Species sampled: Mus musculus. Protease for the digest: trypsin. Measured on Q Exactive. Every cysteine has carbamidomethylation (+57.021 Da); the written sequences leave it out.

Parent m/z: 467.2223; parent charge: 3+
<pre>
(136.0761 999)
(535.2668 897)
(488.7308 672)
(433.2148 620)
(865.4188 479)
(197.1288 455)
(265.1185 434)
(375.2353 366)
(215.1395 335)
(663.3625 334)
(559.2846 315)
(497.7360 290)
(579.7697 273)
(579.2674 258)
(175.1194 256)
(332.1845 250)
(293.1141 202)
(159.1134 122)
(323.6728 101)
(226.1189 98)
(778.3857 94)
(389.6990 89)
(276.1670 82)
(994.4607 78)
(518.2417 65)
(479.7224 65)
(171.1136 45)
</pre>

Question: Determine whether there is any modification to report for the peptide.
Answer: No, nothing to report.

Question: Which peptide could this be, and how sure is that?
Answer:
* EIYESDKCSIR (99%)

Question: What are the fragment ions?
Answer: imm Y at 136.0761, y4 at 535.2668, y8-18^2 at 488.7308, y7^2 at 433.2148, y7 at 865.4188, int YE-28 at 265.1185, y3 at 375.2353, a2 at 215.1395, y5 at 663.3625, y8^2 at 497.7360, y9^2 M+1 at 579.7697, y9^2 at 579.2674, y1 at 175.1194, y5^2 at 332.1845, int YE at 293.1141, y5-17^2 at 323.6728, y6 at 778.3857, y6^2 at 389.6990, y8 at 994.4607, y4-17 at 518.2417

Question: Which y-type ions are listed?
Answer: y1, y3, y4, y5, y6, y7, y8 and y9.

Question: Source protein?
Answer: Titin (Ttn, A2ASS6), residues 4383 to 4393.

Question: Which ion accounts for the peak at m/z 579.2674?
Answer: The m/z 579.2674 peak is y9^2, meaning the last 9 residues (YESDKCSIR), charge 2+.